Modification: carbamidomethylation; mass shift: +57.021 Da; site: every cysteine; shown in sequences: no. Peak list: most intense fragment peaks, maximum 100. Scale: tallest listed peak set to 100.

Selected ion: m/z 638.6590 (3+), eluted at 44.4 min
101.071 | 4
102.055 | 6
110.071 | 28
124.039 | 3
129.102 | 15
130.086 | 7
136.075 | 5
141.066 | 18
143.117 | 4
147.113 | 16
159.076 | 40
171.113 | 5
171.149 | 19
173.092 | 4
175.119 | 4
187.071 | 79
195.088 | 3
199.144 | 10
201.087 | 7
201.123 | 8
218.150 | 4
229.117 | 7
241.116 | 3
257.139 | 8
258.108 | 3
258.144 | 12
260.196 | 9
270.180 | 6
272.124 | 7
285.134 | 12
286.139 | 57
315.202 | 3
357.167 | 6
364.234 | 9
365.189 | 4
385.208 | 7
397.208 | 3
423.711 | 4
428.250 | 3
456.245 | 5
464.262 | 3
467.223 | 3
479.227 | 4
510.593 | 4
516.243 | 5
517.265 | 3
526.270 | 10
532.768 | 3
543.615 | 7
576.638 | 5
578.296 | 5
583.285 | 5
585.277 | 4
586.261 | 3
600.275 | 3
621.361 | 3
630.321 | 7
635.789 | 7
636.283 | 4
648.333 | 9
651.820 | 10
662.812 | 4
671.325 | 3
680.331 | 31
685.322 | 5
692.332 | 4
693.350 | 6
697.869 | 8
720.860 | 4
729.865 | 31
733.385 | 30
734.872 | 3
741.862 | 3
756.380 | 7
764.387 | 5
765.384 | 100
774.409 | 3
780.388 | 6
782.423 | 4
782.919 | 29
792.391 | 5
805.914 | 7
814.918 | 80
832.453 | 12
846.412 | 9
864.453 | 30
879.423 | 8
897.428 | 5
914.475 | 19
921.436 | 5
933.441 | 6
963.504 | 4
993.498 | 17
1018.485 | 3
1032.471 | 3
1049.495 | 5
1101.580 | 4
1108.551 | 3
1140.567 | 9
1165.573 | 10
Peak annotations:
147.113 y1 +K
260.196 y2 +L
764.387 y6
1108.551 y9 +TKD
1165.573 y10 +G
583.285 y10(2+)
651.820 y11(2+) +H
680.331 y12(2+) +G
729.865 y13(2+) +V
765.384 y14(2+) +A
814.918 y15(2+) +V
543.615 y15(3+)
864.453 y16(2+) +V
576.638 y16(3+)
187.071 b2 +GE
286.139 b3 +V
385.208 b4 +V
456.245 b5 +A
129.102 y1-H2O
130.086 y1-NH3
1101.580 y10-CH4SO
648.333 y12-CH4SO(2+)
671.325 y12-H2O(2+)
697.869 y13-CH4SO(2+)
720.860 y13-H2O(2+)
733.385 y14-CH4SO(2+)
756.380 y14-H2O(2+)
782.919 y15-CH4SO(2+)
805.914 y15-H2O(2+)
832.453 y16-CH4SO(2+)
159.076 a2
258.144 a3
428.250 a5
143.117 int VA-CO
171.113 int VA
171.149 int VV-CO
195.088 int GH
199.144 int VV
270.180 int VVA
365.189 int AVGH
102.055 immonium E
110.071 immonium H
Peptide: GEVVAVGHGTKDEEM[Oxidation]VLK (prob. 99%)
Monoisotopic mass: 1912.9564 Da | Error: -0.7 ppm | Explained intensity: 70% | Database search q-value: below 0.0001 | Measured neutral mass: 1912.955 Da | Residues whose order the peaks leave open: G1-E2, T10-D12, E13-V16
Another precursor seems to contribute: VEQEDVVNM[Oxidation]AK (2+), giving y2 218.150, b2 229.117, y4 479.227, y5 578.296, y7 792.391, y8 921.436, y9 1049.495

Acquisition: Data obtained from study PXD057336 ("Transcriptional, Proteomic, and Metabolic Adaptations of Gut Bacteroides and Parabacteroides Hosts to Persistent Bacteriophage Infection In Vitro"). Cleavage enzyme: trypsin. Spectra from Orbitrap Exploris 480, fragmentation method HCD.